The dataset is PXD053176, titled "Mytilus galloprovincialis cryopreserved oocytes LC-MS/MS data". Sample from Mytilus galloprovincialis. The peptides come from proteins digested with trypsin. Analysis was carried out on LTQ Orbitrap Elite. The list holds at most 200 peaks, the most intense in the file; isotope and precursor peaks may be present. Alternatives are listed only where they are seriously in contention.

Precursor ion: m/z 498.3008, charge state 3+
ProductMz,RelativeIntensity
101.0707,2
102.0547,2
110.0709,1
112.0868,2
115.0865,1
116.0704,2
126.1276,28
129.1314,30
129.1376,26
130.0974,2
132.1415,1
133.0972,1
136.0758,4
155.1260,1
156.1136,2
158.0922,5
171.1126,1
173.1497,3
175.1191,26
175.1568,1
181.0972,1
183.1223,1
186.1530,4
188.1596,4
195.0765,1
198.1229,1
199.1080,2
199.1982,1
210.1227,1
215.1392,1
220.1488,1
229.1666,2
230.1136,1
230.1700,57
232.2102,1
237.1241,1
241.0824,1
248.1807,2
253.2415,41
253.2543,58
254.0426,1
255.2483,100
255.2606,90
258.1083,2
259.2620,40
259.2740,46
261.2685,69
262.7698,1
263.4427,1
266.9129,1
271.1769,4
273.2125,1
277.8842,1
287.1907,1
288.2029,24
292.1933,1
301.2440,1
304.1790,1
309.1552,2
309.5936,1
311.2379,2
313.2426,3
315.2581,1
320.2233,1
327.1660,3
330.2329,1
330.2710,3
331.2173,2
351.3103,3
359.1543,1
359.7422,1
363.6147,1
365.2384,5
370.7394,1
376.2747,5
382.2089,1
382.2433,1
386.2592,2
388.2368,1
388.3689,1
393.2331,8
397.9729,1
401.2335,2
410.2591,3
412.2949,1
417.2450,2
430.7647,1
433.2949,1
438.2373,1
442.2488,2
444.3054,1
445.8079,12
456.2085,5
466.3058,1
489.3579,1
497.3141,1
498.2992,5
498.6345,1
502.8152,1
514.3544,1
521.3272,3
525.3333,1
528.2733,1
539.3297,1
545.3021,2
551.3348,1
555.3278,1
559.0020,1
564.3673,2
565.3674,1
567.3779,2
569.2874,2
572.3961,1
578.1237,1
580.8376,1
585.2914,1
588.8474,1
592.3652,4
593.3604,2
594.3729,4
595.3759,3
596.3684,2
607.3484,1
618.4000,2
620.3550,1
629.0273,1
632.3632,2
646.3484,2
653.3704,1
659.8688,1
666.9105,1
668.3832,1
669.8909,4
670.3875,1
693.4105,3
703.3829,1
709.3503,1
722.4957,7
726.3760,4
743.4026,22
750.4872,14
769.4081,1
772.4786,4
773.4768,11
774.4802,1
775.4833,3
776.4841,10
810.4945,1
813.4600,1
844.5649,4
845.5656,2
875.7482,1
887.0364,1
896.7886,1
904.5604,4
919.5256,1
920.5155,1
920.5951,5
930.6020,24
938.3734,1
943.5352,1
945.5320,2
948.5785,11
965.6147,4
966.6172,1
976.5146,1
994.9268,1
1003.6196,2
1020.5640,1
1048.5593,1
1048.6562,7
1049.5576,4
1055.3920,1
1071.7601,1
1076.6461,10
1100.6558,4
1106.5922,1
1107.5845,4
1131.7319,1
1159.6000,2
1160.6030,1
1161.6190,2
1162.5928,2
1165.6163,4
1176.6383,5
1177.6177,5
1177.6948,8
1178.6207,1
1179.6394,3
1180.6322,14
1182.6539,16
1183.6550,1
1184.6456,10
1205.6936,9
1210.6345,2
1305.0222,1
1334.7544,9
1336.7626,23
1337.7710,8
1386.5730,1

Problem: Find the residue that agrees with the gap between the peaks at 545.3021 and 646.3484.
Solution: The difference is 101.0463, which corresponds to threonine (T), residue mass 101.0477.

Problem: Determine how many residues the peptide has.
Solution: The peptide is 8 residues long.

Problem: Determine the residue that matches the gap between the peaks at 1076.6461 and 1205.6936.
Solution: The peaks are 129.0475 apart, matching glutamate (E) with residue mass 129.0426.

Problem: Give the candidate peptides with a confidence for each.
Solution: (+229.16)-YK(+229.16)PTQEIR
Confidence: secure, 99%

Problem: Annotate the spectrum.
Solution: 101.0707 immonium Q, 102.0547 immonium E, 112.0868 immonium R-NH3, 126.1276 reporter, 129.1314 reporter, 129.1376 reporter, 136.0758 immonium Y, 158.0922 y1-NH3, 175.1191 y1, 230.1700 whole tag, 271.1769 y2-NH3, 288.2029 y2, 365.2384 a1, 393.2331 b1, 417.2450 y3, 498.2992 parent+++, 498.6345 parent+++ M+1, 528.2733 y4-NH3, 545.3021 y4, 646.3484 y5, 722.4957 a2, 726.3760 y6-NH3, 743.4026 y6, 750.4872 b2, 920.5951 a4, 948.5785 b4, 1048.6562 a5, 1076.6461 b5, 1100.6558 y7, 1177.6948 a6, 1205.6936 b6

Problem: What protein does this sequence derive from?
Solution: GDP-fucose protein O-fucosyltransferase 2 (MGAL_10B073902, A0A8B6CG18), residues 354 to 361.